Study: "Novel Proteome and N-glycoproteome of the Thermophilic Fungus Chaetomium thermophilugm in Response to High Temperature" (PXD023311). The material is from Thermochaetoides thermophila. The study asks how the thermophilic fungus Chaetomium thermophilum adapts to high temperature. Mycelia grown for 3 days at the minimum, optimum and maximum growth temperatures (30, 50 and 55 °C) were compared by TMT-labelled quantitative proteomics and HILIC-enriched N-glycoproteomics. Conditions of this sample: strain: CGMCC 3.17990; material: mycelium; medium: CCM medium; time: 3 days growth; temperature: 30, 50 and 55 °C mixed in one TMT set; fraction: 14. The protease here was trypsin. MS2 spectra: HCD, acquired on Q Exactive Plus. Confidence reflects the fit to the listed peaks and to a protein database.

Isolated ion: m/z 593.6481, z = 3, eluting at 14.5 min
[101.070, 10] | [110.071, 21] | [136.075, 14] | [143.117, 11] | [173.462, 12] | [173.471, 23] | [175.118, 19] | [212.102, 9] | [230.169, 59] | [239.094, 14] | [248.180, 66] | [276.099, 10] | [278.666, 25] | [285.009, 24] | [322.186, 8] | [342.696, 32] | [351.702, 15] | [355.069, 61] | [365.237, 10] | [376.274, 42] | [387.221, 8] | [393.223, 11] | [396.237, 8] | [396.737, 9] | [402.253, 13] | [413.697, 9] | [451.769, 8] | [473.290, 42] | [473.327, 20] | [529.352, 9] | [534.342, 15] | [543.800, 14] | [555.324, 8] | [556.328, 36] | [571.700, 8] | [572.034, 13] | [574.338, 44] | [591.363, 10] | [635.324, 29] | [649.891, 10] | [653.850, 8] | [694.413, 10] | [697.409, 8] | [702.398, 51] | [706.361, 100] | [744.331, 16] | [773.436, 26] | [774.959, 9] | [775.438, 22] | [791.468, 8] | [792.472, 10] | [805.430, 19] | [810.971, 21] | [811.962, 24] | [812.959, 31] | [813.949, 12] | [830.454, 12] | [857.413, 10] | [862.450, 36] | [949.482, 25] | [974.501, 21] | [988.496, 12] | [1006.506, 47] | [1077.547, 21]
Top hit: (+229.16)-ATATQAGSGVANQAFR
Match probability: 0.99
Next best: nothing close
Mass error: -2.8 ppm
Explained intensity: 47%
Backbone bonds with an ion: 13 of 15
Protein: T-complex protein 1 subunit delta (CTHT_0054460, G0SBR0)
Location: 2-17
Species: Chaetomium thermophilum
Peak labels:
- y1, 175.12
- y2, 322.19
- y3, 393.22
- y5, 635.32
- y6, 706.36
- y7, 805.43
- y8, 862.45
- y9, 949.48
- y10, 1006.51
- y11, 1077.55
- b2, 402.25
- b3, 473.29
- b4, 574.34
- b5, 702.40
- b6, 773.44
- b7, 830.45
- b9, 974.50
- y10-H2O, 988.50
- b4-H2O, 556.33
- Imm-Q, 101.07
- tag ion, 230.17